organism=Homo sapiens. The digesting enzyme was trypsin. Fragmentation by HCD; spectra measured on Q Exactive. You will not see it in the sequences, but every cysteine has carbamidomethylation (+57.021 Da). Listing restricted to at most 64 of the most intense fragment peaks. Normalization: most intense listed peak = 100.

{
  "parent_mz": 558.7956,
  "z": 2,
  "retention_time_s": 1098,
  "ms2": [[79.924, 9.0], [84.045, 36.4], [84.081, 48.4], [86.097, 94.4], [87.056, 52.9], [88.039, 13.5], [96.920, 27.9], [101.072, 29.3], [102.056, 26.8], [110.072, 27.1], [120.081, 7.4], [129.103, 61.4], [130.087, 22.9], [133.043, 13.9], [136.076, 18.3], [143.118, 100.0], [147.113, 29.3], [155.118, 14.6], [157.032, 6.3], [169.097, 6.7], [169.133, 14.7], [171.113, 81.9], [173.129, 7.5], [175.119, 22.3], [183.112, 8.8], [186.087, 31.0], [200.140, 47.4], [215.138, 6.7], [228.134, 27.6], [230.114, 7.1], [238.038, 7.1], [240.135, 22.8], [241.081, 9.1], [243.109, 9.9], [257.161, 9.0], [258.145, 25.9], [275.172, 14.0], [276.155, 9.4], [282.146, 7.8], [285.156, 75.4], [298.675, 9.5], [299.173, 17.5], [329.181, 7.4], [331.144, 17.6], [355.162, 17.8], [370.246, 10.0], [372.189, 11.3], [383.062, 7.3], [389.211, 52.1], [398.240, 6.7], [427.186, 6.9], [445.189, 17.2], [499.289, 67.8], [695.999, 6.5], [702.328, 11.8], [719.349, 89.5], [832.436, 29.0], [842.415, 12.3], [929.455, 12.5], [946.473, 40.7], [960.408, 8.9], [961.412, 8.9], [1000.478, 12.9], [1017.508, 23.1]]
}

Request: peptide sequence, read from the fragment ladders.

In neutral form, the 2+ precursor at m/z 558.7956 has a mass of 1115.577 Da.

Starting from water plus a proton (19.018), the y series reads from the C-terminus:
y1 147.113: +128.095 = K
y2 275.172: +128.059 = Q
y3 389.211: +114.039 = N
y? 719.349: +330.138 = an unresolved gap
y? 832.436: +113.087 = L/I
y? 946.473: +114.037 = N
y? 1017.508: +71.035 = A
Beyond the last y ion, up to the whole peptide (MH+): 99.08 = V

With a proton (1.007) as the starting point, the b ladder from the N-terminus reads:
b2 171.113: +170.106 = perhaps A + V, or G + L/I (order unknown)
b3 285.156: +114.043 = N
b4 398.240: +113.084 = L/I
b? 842.415: +444.175 = an unresolved gap
Interval from the last b ion to the full peptide (MH+ less H2O): 256.16 = perhaps K + Q (order unknown)

These steps get as far as VANL<gap 330.138>NQK, leaving the gaps open. L is written for L/I.

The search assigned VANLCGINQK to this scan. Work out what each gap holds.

C(+57.02)GI weighs 330.136, for the gap of 330.138.
Calculated mass 1115.576 Da; observed 1115.577 Da.

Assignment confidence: confident, 99%
Peak annotations: {"147.113": "y1+", "275.172": "y2+", "389.211": "y3+", "719.349": "y6+", "832.436": "y7+", "946.473": "y8+", "1017.508": "y9+", "171.113": "b2+", "285.156": "b3+", "398.240": "b4+", "842.415": "b8+", "129.103": "y1-H2O+", "130.087": "y1-NH3+", "258.145": "y2-NH3+", "372.189": "y3-NH3+", "702.328": "y6-NH3+", "929.455": "y8-NH3+", "143.118": "a2+", "257.161": "a3+", "370.246": "a4+", "186.087": "internal AN", "200.140": "internal NL-CO", "228.134": "internal NL", "243.109": "internal NQ", "299.173": "internal ANL", "331.144": "internal LCG", "445.189": "internal NLCG", "84.045": "Q-NH3 immonium", "84.081": "K-NH3 immonium", "86.097": "L/I immonium", "87.056": "N immonium", "101.072": "Q immonium", "133.043": "C(cam) immonium"}